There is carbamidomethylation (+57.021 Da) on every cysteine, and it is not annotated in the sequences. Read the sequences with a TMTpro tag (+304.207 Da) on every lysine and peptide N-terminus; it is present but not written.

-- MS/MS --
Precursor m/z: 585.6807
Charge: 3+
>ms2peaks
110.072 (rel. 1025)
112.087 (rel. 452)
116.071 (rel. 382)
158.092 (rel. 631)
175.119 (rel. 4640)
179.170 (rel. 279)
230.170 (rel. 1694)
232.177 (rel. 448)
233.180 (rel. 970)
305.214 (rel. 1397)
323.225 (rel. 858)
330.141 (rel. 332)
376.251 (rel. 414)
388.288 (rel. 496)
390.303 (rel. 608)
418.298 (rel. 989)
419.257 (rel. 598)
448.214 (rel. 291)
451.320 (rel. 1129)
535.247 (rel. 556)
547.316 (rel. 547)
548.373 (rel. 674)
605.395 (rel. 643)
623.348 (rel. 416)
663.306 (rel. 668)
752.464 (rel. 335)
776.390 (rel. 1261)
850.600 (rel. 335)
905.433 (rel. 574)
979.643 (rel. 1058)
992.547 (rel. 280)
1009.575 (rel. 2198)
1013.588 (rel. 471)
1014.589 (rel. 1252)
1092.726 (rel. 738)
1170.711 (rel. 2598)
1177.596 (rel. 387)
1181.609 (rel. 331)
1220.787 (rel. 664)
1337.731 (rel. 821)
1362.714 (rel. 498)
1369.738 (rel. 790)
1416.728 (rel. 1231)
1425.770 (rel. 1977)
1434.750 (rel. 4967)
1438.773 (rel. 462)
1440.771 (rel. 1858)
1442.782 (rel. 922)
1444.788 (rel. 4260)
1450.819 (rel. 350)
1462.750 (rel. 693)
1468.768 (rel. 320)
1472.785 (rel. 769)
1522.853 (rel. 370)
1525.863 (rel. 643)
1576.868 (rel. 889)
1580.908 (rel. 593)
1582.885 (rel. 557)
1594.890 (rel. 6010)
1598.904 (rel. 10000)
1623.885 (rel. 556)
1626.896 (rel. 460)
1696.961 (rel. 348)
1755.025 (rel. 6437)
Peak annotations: imm. R-NH3 at 112.09, y1-NH3 at 158.09, y1 at 175.12, tag ion at 305.21, y3-NH3 at 330.14, a1 at 390.30, b1 at 418.30, y4 at 448.21, y5 at 535.25, y6 at 663.31, y7 at 776.39, b2 at 850.60, y8 at 905.43, b3 at 979.64, b4 at 1092.73, b5 at 1220.79, y9 at 1337.73, b9 at 1580.91, parent at 1755.03
Peptide candidates:
* IKEIQSTGDR	99%
PTMs: only the fixed ones
Calculated monoisotopic mass: 1754.0183 Da
Precursor error: +1.1 ppm
Bonds covered: 7 of 9
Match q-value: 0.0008
Protein's organism: Python bivittatus
Order taken from the database: T7-D9

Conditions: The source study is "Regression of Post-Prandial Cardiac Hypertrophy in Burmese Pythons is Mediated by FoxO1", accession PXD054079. The sample comes from Python bivittatus. Recorded for this sample: material: heart ventricle tissue; mixed: pooled feeding timepoints (TMT multiplex). Protease for the digest: trypsin. MS instrument: Q Exactive HF-X. Fragment m/z values are singly charged equivalents where a charge could be assigned, and as recorded otherwise.